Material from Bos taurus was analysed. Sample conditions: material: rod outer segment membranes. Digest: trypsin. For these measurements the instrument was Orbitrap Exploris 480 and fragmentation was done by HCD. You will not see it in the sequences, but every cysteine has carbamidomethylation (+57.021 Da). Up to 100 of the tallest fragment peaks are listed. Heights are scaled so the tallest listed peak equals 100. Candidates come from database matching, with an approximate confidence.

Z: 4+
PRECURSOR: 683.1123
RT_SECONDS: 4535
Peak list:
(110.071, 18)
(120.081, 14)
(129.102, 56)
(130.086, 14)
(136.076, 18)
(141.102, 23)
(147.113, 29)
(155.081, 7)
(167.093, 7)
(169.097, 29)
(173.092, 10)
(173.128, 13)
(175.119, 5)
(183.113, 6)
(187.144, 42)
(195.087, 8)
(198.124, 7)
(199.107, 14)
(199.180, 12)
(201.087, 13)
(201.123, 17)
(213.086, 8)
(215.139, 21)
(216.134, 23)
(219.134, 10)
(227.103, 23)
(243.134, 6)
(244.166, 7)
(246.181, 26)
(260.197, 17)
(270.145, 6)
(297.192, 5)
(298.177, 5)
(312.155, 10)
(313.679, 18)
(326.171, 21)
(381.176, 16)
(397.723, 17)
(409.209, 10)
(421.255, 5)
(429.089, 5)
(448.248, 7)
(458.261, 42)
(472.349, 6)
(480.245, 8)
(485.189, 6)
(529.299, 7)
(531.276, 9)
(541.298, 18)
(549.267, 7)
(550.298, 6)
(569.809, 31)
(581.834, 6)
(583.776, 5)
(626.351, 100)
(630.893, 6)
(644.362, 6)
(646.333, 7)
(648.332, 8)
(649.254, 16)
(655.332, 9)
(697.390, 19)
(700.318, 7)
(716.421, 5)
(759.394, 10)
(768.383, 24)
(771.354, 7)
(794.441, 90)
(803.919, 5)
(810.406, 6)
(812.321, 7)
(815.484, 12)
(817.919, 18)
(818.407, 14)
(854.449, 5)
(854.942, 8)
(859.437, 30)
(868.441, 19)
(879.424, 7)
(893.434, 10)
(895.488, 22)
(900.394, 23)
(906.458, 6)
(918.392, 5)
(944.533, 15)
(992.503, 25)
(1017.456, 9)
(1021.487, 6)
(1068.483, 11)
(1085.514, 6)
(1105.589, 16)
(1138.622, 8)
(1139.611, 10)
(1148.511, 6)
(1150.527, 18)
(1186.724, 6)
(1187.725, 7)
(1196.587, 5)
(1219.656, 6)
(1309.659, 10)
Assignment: AESKPEEEPAKLPEVTVTPAPAPDVK - very strong
Modifications: none
Elemental formula: C121H197N29O42
Calculated monoisotopic mass: 2728.4171 Da
Backbone bonds with an ion: 17 of 25
Protein: Sodium/potassium/calcium exchanger 1 (SLC24A1, Q28139)
Position in protein: 702-727
Observed mass: 2728.420 Da
Ion assignments:
y6: 626.351
y8: 794.441
y1-H2O: 129.102
y4: 458.261
b16-H2O++: 859.437
y1: 147.113
y2: 246.181
b14++: 768.383
b8: 900.394
y9: 895.488
int(PEV): 326.171
y7: 697.390
b16++: 868.441
b15++: 817.919
y6++: 313.679
y8++: 397.723
int(PAPD): 381.176
y1-NH3: 130.086
b2: 201.087
b10: 1068.483
int(PDV): 312.155
a2: 173.092
b12: 1309.659
b12++: 655.332
int(PAPDV): 480.245
y5: 529.299
int(PAPAPD): 549.267
y9++: 448.248
b7: 771.354
b12-H2O++: 646.333
int(TPA): 270.145
int(PEEE): 485.189
b11: 1196.587
int(PAK): 297.192
int(VTP): 298.177